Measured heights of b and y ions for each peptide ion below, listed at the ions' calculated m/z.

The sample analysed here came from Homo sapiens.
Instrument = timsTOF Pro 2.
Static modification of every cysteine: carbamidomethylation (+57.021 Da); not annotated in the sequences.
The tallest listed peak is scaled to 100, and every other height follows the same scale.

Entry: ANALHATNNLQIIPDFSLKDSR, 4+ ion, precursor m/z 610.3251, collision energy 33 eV
[
- 262.15 38 y2
- 340.18 62 b7^2+
- 454.22 100 b9^2+
- 505.27 82 y4
- 507.27 31 b5
- 532.77 90 y9^2+
- 578.30 18 b6
- 705.39 14 y6
- 852.46 52 y7
- 907.44 37 b9
- 967.48 61 y8
- 1064.54 83 y9
- 1177.62 46 y10
]

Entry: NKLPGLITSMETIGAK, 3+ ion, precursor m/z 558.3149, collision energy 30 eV
[
- 218.15 73 y2
- 356.23 61 b3
- 388.26 88 y4
- 419.26 93 b8^2+
- 489.30 100 y5
- 510.30 20 b5
- 618.35 91 y6
- 623.39 86 b6
- 736.47 79 b7
- 749.39 36 y7
- 836.42 43 y8
- 837.52 50 b8
- 937.47 84 y9
- 1050.55 45 y10
]

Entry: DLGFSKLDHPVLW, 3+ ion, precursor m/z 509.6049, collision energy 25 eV
[
- 318.18 67 y2
- 433.21 88 b4
- 507.26 55 b9^2+
- 547.80 42 y9^2+
- 605.32 100 b11^2+
- 621.34 35 y10^2+
- 649.85 93 y11^2+
- 766.39 61 y6
- 876.45 57 b8
- 879.47 52 y7
- 1013.51 57 b9
- 1094.60 14 y9
]

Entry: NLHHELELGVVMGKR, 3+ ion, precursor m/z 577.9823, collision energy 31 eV
[
- 360.24 60 y3
- 365.19 50 b3
- 372.69 44 b6^2+
- 437.21 70 b7^2+
- 491.28 82 y4
- 502.25 36 b4
- 522.27 71 b9^2+
- 590.34 79 y5
- 631.29 50 b5
- 684.38 39 y12^2+
- 689.41 52 y6
- 744.38 10 b6
- 746.43 44 y7
- 752.91 24 y13^2+
- 809.45 26 y14^2+
- 859.52 11 y8
- 873.42 78 b7
- 986.51 32 b8
- 988.56 10 y9
- 1043.53 100 b9
- 1241.66 35 b11
]

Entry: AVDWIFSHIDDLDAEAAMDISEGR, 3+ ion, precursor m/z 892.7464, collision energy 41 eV
[
- 448.22 58 y4
- 475.22 58 y9^2+
- 561.30 28 y5
- 585.30 13 b5
- 650.30 54 b11^2+
- 676.33 95 y6
- 807.37 100 y7
- 878.40 16 y8
- 949.44 44 y9
- 1078.48 14 y10
- 1149.52 57 y11
- 1184.57 58 b10
- 1412.68 30 b12
- 1527.71 52 b13
]

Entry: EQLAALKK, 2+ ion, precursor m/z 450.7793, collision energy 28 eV
[
- 258.11 32 b2
- 275.21 30 y2
- 371.19 4 b3
- 388.29 26 y3
- 442.23 11 b4
- 459.33 87 y4
- 513.27 22 b5
- 530.37 70 y5
- 626.35 17 b6
- 643.45 100 y6
- 754.45 24 b7
- 771.51 4 y7
]

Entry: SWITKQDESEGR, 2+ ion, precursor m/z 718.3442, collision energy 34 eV
[
- 274.12 52 b2
- 361.18 10 y3
- 387.20 53 b3
- 448.22 29 y4
- 488.25 41 b4
- 577.26 75 y5
- 616.35 12 b5
- 692.28 17 y6
- 820.34 75 y7
- 859.43 100 b7
- 948.44 10 y8
- 1049.49 23 y9
- 1162.57 26 y10
- 1204.55 61 b10
]

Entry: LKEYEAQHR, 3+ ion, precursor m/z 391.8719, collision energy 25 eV
[
- 312.18 31 y2
- 440.24 52 y3
- 466.71 100 y7^2+
- 511.27 42 y4
- 640.32 13 y5
- 663.33 30 b5
]

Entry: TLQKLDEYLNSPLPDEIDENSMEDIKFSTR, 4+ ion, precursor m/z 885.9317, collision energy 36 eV
[
- 343.20 36 b3
- 363.20 15 y3
- 414.73 30 b7^2+
- 471.29 28 b4
- 496.26 40 b8^2+
- 510.27 36 y4
- 552.80 17 b9^2+
- 607.30 18 y10^2+
- 609.82 42 b10^2+
- 638.36 25 y5
- 653.34 35 b11^2+
- 664.32 39 y11^2+
- 699.40 24 b6
- 701.86 24 b12^2+
- 728.84 26 y12^2+
- 751.45 34 y6
- 758.41 39 b13^2+
- 786.35 30 y13^2+
- 828.45 16 b7
- 866.47 6 y7
- 907.42 22 y15^2+
- 964.93 26 y16^2+
- 991.51 41 b8
- 995.52 37 y8
- 1013.46 100 y17^2+
- 1070.00 51 y18^2+
- 1104.59 12 b9
- 1118.53 51 y19^2+
- 1162.04 33 y20^2+
- 1213.59 27 y10
- 1218.64 31 b10
- 1219.06 28 y21^2+
- 1275.61 21 y22^2+
- 1305.67 23 b11
- 1327.63 22 y11
- 1515.81 29 b13
]

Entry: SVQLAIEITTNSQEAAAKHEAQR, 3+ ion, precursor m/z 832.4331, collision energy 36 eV
[
- 315.17 96 b3
- 374.21 35 y3
- 428.25 47 b4
- 491.26 19 y9^2+
- 499.29 100 b5
- 503.26 33 y4
- 612.37 43 b6
- 619.82 14 y11^2+
- 640.32 34 y5
- 663.33 20 y12^2+
- 720.35 41 y13^2+
- 741.41 34 b7
- 768.41 10 y6
- 770.88 46 y14^2+
- 821.40 58 y15^2+
- 839.45 12 y7
- 854.50 38 b8
- 877.94 32 y16^2+
- 942.46 41 y17^2+
- 955.55 5 b9
- 981.52 13 y9
- 999.01 52 y18^2+
- 1034.52 55 y19^2+
- 1091.07 41 y20^2+
- 1097.06 19 b21^2+
- 1110.57 14 y10
- 1155.10 12 y21^2+
- 1238.62 14 y11
- 1325.66 11 y12
- 1540.75 14 y14
- 1641.79 6 y15
]

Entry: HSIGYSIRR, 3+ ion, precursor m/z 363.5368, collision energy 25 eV
[
- 338.18 40 b3
- 376.21 23 y6^2+
- 395.20 17 b4
- 444.30 9 y3
- 476.27 100 y8^2+
- 531.34 9 y4
- 694.40 22 y5
- 751.42 56 y6
]

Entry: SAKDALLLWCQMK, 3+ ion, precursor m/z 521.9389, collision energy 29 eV
[
- 402.20 61 b4
- 406.21 71 y3
- 433.21 16 y6^2+
- 473.24 21 b5
- 546.29 21 y8^2+
- 566.24 75 y4
- 579.80 41 b10^2+
- 586.32 85 b6
- 699.40 38 b7
- 752.32 80 y5
- 812.49 62 b8
- 865.41 100 y6
]